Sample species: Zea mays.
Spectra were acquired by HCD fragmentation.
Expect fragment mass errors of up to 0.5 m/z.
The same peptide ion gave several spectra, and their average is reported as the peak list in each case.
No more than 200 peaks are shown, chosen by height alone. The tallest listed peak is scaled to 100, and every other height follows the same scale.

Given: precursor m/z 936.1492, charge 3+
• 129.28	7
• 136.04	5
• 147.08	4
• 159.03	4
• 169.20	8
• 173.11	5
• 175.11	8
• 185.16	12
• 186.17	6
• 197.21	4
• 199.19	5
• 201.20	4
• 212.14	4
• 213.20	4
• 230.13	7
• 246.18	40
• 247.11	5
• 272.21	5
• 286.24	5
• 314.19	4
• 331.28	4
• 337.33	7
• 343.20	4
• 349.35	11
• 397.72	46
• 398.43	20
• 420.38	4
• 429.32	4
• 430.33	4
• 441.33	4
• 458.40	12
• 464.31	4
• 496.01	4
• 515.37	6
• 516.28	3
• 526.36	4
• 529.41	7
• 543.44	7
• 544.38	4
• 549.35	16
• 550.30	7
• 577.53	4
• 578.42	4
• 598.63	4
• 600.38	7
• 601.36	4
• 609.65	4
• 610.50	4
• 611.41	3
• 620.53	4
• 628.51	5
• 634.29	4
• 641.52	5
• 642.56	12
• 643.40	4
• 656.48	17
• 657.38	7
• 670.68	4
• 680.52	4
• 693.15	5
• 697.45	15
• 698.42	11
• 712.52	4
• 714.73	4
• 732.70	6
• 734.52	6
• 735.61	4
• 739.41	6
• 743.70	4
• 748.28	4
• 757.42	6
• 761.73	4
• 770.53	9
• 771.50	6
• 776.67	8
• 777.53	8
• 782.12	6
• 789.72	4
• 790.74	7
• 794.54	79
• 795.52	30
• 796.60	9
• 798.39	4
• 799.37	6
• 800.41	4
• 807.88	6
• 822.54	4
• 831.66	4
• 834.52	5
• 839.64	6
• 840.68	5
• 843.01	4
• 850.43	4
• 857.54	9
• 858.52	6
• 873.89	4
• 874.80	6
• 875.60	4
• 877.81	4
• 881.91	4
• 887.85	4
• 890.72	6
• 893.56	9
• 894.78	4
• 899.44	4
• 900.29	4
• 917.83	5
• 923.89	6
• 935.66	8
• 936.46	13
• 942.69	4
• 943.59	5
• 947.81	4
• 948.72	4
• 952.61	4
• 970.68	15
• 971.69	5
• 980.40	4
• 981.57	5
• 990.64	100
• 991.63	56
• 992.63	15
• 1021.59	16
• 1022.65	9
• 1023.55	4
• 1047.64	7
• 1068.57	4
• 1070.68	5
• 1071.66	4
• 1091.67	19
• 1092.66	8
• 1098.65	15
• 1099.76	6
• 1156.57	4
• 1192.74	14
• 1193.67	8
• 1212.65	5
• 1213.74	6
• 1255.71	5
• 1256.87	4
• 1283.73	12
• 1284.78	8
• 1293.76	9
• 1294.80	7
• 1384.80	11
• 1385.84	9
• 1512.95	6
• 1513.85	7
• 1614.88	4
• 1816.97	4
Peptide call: DRASLINSLQNATQ[Deamidated]TTTPVPPAAPDAR (prob. 70%) / DRASLINSLQN[Deamidated]ATQTTTPVPPAAPDAR (prob. 20%) / DRASLINSLQ[Deamidated]NATQTTTPVPPAAPDAR (prob. 5%)
Matched peaks under the best match:
- y2 +AR, 246.18
- y4 +PD, 458.40
- y5 +A, 529.41
- y6 +A, 600.38
- y7 +P, 697.45
- y7++, 349.35
- y8 +P, 794.54
- y8++, 397.72
- y9 +V, 893.56
- y10 +P, 990.64
- y11 +T, 1091.67
- y12 +T, 1192.74
- y13 +T, 1293.76
- b2 +DR, 272.21
- b5 +ASL, 543.44
- b6 +I, 656.48
- b7 +N, 770.53
- b8 +S, 857.54
- b9 +L, 970.68
- b10 +Q, 1098.65
- b11 +N, 1212.65
- b12 +A, 1283.73
- b12++, 642.56
- b13 +T, 1384.80
- b14 +Q[Deamidated], 1513.85
- b14++, 757.42
- b15 +T, 1614.88
- b17 +TT, 1816.97
- y4-NH3, 441.33
- b5-NH3, 526.36
- b9-H2O, 952.61
- y6 isotope, 601.36
- b6 isotope, 657.38
- b7 isotope, 771.50
- y8 isotope, 795.52
- b9 isotope, 971.69
- y10 isotope, 991.63
- y11 isotope, 1092.66
- b10 isotope, 1099.76
- y12 isotope, 1193.67
- b12 isotope, 1284.78
- y13 isotope, 1294.80
- b13 isotope, 1385.84